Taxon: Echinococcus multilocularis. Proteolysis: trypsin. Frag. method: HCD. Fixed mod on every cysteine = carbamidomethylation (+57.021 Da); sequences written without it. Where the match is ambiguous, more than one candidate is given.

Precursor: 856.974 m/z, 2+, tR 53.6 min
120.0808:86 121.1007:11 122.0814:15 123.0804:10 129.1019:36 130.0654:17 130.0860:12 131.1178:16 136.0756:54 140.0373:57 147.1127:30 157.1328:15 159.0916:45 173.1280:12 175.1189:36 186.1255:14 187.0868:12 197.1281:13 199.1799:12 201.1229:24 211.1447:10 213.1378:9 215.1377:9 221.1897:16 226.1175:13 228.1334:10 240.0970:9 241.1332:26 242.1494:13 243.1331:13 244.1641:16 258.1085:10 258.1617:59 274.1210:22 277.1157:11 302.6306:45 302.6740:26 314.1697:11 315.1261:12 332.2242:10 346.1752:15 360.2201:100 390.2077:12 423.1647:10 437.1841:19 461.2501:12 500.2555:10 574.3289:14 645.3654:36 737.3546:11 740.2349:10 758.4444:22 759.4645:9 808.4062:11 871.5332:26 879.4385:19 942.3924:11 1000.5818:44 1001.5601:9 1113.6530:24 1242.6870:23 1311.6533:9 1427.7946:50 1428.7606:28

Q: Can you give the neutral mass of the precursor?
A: 1711.933 Da, which is the difference m/z − 1.00728 multiplied by 2.

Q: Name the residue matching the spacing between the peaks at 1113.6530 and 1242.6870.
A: The gap equals 129.0340 and corresponds to glutamate (E), which has a residue mass of 129.0426.

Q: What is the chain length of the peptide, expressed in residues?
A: Residue count: 17.

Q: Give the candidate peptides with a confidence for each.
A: WVGGAEIELIAIATGGR (prob. 99%)

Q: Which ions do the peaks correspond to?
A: 159.0916 imm W, 175.1189 y1, 240.0970 internal-GAE-H2O, 258.1085 internal-GAE, 258.1617 a2, 314.1697 internal-AEI, 315.1261 internal-GGAE, 390.2077 y4, 461.2501 y5, 574.3289 y6, 645.3654 y7, 758.4444 y8, 871.5332 y9, 1000.5818 y10, 1113.6530 y11, 1242.6870 y12, 1427.7946 y15

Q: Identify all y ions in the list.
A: y1, y4, y5, y6, y7, y8, y9, y10, y11, y12 and y15.